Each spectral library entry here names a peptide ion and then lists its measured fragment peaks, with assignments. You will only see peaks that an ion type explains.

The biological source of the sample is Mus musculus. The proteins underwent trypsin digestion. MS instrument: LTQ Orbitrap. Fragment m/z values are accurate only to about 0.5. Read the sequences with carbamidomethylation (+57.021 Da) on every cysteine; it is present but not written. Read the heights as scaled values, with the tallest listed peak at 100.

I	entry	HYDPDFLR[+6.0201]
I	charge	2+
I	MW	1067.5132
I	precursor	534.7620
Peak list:
181.3 4 (y1)
273.1 12 (a2)
301.1 36 (b2)
327.4 2 (y5++)
398.2 30 (b3-H2O)
399.2 3 (b3-H2O iso1)
416.2 34 (b3)
417.2 3 (b3 iso1)
441.4 35 (y3)
442.4 2 (y3 iso1)
525.8 16 (precursor-H2O++)
628.3 20 (b5)
629.4 2 (b5 iso1)
653.4 100 (y5)
654.4 13 (y5 iso1)
751.5 3 (y6-NH3)
768.4 53 (y6)
769.4 8 (y6 iso1)
888.3 3 (b7)
931.5 28 (y7)
932.5 6 (y7 iso1)
Conf.: almost certain, 99%